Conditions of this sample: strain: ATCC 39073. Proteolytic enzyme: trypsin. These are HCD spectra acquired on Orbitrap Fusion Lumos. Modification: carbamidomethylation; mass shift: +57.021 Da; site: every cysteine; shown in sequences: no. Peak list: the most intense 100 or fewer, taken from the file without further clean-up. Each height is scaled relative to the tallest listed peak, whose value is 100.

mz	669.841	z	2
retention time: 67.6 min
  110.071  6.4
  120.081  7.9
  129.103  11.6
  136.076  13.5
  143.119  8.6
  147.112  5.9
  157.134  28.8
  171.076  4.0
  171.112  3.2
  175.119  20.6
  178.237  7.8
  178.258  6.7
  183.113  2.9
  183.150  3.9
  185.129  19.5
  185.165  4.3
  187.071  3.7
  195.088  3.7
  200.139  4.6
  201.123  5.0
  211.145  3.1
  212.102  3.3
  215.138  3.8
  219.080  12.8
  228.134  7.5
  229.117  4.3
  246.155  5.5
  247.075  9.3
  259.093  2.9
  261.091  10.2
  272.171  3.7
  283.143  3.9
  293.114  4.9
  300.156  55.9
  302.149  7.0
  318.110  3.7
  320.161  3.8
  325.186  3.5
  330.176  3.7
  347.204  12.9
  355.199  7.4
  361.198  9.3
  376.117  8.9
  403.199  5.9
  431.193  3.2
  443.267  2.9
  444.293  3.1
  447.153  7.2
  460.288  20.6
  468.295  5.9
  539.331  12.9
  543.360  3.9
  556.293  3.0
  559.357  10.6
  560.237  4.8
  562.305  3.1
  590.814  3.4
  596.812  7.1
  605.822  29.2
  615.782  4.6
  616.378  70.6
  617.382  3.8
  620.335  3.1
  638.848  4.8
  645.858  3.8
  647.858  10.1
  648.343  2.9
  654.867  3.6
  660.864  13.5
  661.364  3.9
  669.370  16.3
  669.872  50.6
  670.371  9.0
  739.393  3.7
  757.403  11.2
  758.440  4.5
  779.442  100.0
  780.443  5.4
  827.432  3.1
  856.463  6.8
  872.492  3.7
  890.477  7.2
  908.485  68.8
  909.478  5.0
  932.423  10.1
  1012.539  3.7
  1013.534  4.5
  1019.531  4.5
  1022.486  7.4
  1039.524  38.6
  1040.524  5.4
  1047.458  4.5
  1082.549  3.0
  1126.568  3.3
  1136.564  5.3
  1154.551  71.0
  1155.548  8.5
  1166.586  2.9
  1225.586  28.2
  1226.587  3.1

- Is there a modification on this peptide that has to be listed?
  The answer is no.

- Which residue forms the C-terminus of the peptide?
  That is arginine (R).

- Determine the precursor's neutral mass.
  Result 1337.667 Da; calc: (m/z − 1.00728) × 2.

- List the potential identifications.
  LADMEYGVLTAR
Reliability: very strong, 99%
Not ruled out: none found

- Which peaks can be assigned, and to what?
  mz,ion
779.442,y7
1154.551,y10
616.378,y6
908.485,y8
300.156,b3
1039.524,y9
157.134,a2
1225.586,y11
175.119,y1
460.288,y4
185.129,b2
136.076,immonium Y
347.204,y3
219.080,int. DM-CO
559.357,y5
261.091,int. ME
247.075,int. DM
376.117,int. DME
1155.548,y10 13C
890.477,y8-H2O
447.153,int. ADME
403.199,a4
246.155,y2
780.443,y7 13C
1040.524,y9 13C
293.114,int. EY
560.237,b5
617.382,y6 13C
215.138,int. LT
320.161,int. YGV
318.110,int. ADM
187.071,int. AD
330.176,y3-NH3
431.193,b4
1226.587,y11 13C